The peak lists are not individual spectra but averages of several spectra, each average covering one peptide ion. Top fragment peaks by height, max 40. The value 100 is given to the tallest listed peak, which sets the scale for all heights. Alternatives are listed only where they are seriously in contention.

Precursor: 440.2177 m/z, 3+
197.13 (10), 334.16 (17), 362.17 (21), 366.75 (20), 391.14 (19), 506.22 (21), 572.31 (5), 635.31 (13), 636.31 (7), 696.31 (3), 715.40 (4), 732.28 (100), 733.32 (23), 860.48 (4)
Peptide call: Q(pyro)LHPKPEDESR - confident
Mods: cyclisation to pyroglutamate on Q1 | Elemental formula: C56H87N17O20 | Cleavages seen: 6 of 10 | From protein: Putative membrane protein IgaA homolog (yrfF, P45800) | Organism: Escherichia coli | Residues whose order the peaks leave open: Q1-H3, E9-R11
Assigned peaks:
197.13 10 a2
334.16 17 none
362.17 21 b3
366.75 20 y6^2
391.14 19 y3
506.22 21 y4
572.31 5 none
635.31 13 y5
636.31 7 y5 13C
696.31 3 none
715.40 4 y6-NH3
732.28 100 y6
733.32 23 y6 13C
860.48 4 y7

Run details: The sample was sourced from Escherichia coli. Ion dissociation was performed by HCD. The fragment scans are low resolution (about ±0.5 m/z).